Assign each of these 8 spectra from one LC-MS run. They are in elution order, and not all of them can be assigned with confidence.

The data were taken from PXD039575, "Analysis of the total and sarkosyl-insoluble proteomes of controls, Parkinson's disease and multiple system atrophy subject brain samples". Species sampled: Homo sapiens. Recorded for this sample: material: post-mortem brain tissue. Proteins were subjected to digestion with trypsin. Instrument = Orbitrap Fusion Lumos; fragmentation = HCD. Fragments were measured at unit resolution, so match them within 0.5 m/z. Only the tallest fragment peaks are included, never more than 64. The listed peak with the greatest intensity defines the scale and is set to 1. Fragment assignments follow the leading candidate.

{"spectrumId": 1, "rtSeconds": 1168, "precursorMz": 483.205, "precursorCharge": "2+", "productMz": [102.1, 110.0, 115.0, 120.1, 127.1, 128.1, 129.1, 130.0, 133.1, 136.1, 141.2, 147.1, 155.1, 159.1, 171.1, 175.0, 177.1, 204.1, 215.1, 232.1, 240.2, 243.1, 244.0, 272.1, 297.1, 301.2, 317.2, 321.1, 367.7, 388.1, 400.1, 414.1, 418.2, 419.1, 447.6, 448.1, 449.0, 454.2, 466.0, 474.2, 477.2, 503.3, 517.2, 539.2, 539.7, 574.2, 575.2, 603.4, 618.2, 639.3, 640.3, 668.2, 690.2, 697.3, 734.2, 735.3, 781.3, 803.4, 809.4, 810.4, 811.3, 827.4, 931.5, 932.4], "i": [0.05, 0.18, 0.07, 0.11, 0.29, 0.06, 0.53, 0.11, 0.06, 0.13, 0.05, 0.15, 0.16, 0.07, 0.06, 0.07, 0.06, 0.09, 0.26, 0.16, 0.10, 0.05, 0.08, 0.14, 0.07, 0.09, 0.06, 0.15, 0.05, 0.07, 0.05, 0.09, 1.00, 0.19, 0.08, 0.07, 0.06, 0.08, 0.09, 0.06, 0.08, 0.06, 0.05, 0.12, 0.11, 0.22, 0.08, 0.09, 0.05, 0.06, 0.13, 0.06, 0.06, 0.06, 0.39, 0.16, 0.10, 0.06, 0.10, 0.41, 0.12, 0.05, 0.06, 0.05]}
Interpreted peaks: 129.1 (y1-H2O), 147.1 (y1), 204.1 (a2), 232.1 (b2), 321.1 (y2), 367.7 (y6++), 400.1 (y3-H2O), 418.2 (y3), 419.1 (y3 isotope), 474.2 (prec-H2O++), 517.2 (y4), 574.2 (y5), 575.2 (y5 isotope), 734.2 (y6), 735.3 (y6 isotope)
Best match: AC(cam)C(cam)GVPC(pam)K
Probability: 0.90
Modifications: carbamidomethylation on C2, carbamidomethylation on C3 and propionamide on C7 | Order taken from the database: A1-C2

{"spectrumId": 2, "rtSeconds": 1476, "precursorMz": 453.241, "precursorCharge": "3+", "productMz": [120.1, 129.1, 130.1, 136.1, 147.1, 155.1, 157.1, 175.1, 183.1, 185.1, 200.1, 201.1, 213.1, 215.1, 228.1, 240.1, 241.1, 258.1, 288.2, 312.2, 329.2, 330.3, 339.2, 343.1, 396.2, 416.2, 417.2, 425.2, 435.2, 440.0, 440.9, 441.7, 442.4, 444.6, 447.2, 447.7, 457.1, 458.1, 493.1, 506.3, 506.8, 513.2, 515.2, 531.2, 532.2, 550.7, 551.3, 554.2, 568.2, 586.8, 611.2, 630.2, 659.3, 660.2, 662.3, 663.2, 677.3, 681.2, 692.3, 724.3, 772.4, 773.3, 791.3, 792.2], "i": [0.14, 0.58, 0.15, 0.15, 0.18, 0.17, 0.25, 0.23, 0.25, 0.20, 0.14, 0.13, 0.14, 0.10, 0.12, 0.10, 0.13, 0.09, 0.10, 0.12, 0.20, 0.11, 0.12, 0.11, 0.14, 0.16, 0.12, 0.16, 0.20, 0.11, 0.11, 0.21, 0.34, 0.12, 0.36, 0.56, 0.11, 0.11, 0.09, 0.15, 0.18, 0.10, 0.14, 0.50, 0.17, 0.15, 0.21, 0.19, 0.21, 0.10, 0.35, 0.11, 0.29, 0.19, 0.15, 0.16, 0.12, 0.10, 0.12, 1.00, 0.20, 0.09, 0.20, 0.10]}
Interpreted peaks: 175.1 (y1), 240.1 (b2-H2O), 258.1 (b2), 288.2 (y2), 329.2 (b3), 416.2 (y3), 447.2 (prec-H2O+++), 513.2 (y4-H2O), 515.2 (y8++), 531.2 (y4), 532.2 (y4 isotope), 550.7 (y9++), 568.2 (b5-H2O), 659.3 (y5), 681.2 (b6-H2O), 772.4 (y6), 773.3 (y6 isotope)
Best match: QEAEQLKN(deam)QIR
Probability: 0.75
Not ruled out: QEAEQLKNQ(deam)IR (prob. 0.20)
Localization is not certain.

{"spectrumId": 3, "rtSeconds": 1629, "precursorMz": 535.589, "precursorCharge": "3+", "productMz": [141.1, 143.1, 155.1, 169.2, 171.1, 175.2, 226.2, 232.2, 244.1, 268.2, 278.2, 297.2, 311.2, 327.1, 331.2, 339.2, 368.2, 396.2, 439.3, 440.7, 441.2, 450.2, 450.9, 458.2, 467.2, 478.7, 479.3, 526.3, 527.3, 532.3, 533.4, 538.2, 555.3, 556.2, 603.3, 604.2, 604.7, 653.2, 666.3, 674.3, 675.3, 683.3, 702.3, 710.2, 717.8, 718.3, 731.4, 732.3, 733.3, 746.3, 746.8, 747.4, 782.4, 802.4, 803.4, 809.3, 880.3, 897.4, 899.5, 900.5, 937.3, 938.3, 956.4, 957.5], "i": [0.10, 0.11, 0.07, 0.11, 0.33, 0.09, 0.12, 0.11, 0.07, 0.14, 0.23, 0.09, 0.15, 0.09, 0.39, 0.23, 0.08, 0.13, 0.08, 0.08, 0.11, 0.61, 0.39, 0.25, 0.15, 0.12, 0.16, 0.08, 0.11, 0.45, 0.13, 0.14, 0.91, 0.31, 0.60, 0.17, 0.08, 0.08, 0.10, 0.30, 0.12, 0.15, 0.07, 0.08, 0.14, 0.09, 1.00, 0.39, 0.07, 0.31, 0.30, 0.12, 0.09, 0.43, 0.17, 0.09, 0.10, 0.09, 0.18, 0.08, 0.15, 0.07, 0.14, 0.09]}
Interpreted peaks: 143.1 (a2), 171.1 (b2), 175.2 (y1), 232.2 (y2), 268.2 (b3), 278.2 (y5++), 458.2 (y4), 538.2 (y5-NH3), 555.3 (y5), 556.2 (y5 isotope), 604.7 (y10++), 666.3 (y6-NH3), 683.3 (y6), 717.8 (y12++), 746.3 (y13++), 782.4 (y7), 897.4 (y8)
Best match: IGPEC(pam)HDVQPPEGR
Probability: 0.70

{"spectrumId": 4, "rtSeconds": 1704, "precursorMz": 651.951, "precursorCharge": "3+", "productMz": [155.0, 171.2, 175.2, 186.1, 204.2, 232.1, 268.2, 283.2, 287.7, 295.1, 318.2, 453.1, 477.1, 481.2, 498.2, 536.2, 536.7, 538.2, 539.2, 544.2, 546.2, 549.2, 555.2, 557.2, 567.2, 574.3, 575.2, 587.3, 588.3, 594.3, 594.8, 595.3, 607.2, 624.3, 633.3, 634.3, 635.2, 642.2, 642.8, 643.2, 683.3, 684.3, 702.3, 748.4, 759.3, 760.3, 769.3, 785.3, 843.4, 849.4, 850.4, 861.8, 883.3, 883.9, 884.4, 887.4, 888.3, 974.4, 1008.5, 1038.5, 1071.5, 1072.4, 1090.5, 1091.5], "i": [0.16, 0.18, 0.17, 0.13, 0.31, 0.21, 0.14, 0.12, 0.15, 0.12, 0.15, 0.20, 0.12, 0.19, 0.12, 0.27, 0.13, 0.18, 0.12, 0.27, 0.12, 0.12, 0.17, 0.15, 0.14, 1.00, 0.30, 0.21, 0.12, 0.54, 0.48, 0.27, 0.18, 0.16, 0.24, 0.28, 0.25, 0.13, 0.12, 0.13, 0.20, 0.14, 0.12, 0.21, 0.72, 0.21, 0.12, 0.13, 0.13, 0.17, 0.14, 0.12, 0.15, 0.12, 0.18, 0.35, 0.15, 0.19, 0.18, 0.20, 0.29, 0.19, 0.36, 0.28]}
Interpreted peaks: 175.2 (y1), 204.2 (a2), 232.1 (b2), 287.7 (y4++), 477.1 (y3), 536.2 (y9++), 549.2 (b5), 574.3 (y4), 575.2 (y4 isotope), 702.3 (y5), 759.3 (y6), 760.3 (y6 isotope), 769.3 (b7), 785.3 (y13++), 861.8 (y15++), 883.3 (b8), 887.4 (y7), 888.3 (y7 isotope), 974.4 (y8), 1071.5 (y9), 1072.4 (y9 isotope)
Best match: C(cam)APGYYGNPSQGQPC(pam)QR
Probability: 0.75

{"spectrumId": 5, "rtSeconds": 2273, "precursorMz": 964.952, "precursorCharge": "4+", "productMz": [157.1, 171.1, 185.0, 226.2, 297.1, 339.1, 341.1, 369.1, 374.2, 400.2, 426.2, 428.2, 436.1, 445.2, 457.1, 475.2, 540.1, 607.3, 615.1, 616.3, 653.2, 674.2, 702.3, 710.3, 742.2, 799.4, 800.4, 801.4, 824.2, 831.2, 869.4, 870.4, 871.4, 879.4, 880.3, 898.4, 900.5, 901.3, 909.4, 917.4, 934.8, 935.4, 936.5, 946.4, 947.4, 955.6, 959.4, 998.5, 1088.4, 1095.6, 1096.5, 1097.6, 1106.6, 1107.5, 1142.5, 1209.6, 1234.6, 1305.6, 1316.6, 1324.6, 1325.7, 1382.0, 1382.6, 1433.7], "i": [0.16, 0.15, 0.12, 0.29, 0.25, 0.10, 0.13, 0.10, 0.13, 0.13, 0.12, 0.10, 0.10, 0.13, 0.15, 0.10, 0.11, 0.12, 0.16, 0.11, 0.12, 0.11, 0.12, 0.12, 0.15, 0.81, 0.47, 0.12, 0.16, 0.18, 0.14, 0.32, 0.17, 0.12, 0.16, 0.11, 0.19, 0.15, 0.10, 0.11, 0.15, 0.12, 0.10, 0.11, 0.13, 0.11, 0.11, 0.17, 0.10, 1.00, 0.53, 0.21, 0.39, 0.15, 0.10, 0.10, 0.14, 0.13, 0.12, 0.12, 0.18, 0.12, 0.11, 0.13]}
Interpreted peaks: 157.1 (a2 or y1-H2O), 185.0 (b2), 369.1 (b4), 374.2 (y4), 400.2 (y9++), 428.2 (y5-NH3 or a5), 445.2 (y5), 702.3 (y8), 799.4 (y9), 800.4 (y9 isotope), 870.4 (y10), 871.4 (y10 isotope), 998.5 (y11), 1088.4 (b22++), 1095.6 (y12), 1096.5 (y12 isotope), 1305.6 (y14-H2O), 1324.6 (b26++)
Best match: SPSPSSTAHSYGHSPTTANYGSQTEDLPQAPSGLAAAGR isolated at M+1
Probability: 0.70
Not ruled out: SPSPSSTAHSYGHSPTTAN(deam)YGSQTEDLPQAPSGLAAAGR (prob. 0.10)
The 1 Da shift has two readings: isotope or deamidation.

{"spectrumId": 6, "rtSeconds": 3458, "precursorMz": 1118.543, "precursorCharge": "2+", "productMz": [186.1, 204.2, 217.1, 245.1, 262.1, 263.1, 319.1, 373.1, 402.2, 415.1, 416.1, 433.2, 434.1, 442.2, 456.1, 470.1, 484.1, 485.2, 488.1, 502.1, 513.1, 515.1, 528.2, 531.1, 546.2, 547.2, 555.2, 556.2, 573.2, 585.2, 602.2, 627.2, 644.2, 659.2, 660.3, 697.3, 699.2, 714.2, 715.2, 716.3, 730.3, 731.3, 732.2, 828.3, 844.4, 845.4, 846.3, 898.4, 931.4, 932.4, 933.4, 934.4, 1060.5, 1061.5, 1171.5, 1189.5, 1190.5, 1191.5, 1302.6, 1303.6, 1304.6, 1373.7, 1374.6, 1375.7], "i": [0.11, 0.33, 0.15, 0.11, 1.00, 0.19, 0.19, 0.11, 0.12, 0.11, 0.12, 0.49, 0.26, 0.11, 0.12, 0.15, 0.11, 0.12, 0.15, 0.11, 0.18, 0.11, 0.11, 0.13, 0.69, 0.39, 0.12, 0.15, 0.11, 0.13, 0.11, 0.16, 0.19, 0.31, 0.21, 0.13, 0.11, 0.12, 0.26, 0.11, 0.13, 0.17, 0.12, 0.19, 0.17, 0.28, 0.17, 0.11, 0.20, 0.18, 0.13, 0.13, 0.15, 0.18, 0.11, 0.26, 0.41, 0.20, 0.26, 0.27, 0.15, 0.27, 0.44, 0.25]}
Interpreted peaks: 186.1 (y2-H2O), 204.2 (y2), 245.1 (b2-NH3), 262.1 (b2), 319.1 (y3), 415.1 (y4-H2O), 416.1 (y4-NH3), 433.2 (y4), 502.1 (b5-NH3), 546.2 (y5), 659.2 (y6), 730.3 (y7), 731.3 (b7-H2O), 844.4 (y8 or b8-H2O), 845.4 (b8-NH3), 846.3 (b8-NH3 isotope), 931.4 (y9), 1060.5 (y10), 1171.5 (y11-H2O), 1189.5 (y11), 1302.6 (y12), 1373.7 (y13), 1374.6 (b13-NH3), 1375.7 (b13-NH3 isotope)
Best match: FNVGTDDIAIEESNAIINDGK isolated at M+1
Probability: 0.80
Not ruled out: FNVGTDDIAIEESN(deam)AIINDGK (prob. 0.05)
The 1 Da shift has two readings: isotope or deamidation.

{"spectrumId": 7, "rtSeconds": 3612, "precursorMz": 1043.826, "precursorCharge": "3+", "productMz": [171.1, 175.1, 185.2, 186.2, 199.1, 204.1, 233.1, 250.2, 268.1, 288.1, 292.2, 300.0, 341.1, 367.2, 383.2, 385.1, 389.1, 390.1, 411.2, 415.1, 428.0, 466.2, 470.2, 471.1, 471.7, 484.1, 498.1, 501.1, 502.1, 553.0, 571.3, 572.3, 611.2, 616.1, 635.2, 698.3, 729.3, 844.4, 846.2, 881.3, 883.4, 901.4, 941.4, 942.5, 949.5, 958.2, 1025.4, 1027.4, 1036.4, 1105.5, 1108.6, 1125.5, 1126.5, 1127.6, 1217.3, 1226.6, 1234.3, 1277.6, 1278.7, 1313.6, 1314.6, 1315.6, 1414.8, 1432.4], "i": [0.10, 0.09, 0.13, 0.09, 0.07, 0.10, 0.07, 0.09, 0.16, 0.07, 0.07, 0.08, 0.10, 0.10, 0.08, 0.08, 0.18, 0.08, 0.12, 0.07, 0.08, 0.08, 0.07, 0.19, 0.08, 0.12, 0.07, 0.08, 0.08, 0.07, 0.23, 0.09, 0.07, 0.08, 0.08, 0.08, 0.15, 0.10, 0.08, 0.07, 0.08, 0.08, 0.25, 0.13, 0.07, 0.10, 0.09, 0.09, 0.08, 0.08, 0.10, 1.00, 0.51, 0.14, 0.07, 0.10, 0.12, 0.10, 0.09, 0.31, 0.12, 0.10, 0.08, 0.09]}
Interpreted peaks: 175.1 (y1), 288.1 (y2), 300.0 (b3), 484.1 (b5-NH3), 501.1 (b5), 571.3 (y5), 572.3 (y5 isotope), 616.1 (b6), 729.3 (b7), 844.4 (y8), 901.4 (b9), 941.4 (y9), 942.5 (y9 isotope), 958.2 (b10), 1125.5 (y11), 1126.5 (y11 isotope), 1217.3 (b12-NH3), 1226.6 (y12), 1234.3 (b12), 1313.6 (y13), 1314.6 (y13 isotope), 1432.4 (b14)
Best match: DPSSNDIN(deam)GGM(ox)EPTPSTVSTPSPSADLLGLR
Probability: 0.95
Modifications: deamidation on N8 and oxidation on M11 | Order taken from the database: D1-S3, S4-N5, N8-G9, M11-E12, P13-T14, P15-V18, P21-S22, S24-D26, L27-G29

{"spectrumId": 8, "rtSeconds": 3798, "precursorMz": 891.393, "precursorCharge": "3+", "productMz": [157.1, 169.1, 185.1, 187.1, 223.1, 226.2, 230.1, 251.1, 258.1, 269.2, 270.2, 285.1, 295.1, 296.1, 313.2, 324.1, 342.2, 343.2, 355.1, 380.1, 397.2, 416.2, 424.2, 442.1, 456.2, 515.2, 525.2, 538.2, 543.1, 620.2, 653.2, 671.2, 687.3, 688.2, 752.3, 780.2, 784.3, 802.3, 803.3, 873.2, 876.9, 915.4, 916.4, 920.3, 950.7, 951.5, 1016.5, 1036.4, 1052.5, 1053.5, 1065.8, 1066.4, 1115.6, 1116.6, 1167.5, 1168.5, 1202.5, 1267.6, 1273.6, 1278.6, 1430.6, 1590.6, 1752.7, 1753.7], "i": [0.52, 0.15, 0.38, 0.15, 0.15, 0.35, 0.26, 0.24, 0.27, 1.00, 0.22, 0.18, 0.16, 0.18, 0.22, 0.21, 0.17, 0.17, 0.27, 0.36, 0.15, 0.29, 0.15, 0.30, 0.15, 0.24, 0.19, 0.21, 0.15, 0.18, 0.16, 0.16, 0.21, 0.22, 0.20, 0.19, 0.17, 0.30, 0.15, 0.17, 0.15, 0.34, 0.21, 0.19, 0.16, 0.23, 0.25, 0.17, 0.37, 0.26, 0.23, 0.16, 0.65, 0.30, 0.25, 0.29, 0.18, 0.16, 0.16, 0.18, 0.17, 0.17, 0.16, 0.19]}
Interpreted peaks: 157.1 (a2), 185.1 (b2), 251.1 (y2-H2O), 258.1 (y4++), 269.2 (y2), 285.1 (a3), 295.1 (b3-H2O), 296.1 (b3-NH3), 313.2 (b3), 416.2 (y3), 424.2 (b4-H2O), 442.1 (b4), 515.2 (y4 or a5), 543.1 (b5), 687.3 (y6), 688.2 (b6-H2O), 784.3 (y7-H2O), 802.3 (y7), 876.9 (y14++), 915.4 (y8), 916.4 (y8 isotope), 920.3 (b8), 1052.5 (y9), 1053.5 (y9 isotope), 1065.8 (y17++), 1066.4 (b9-NH3), 1115.6 (y18++), 1167.5 (y10), 1202.5 (b20++), 1752.7 (y14), 1753.7 (y14 isotope)
Best match: SPQETYDVYC(cam)YVDHLDGDVFHL
Probability: 0.99
Modifications: carbamidomethylation on C10 | Peptide ends: one end was not made by the enzyme | Order taken from the database: S1-P2, Y6-V8, Y9-V12, G17-D18, H21-L22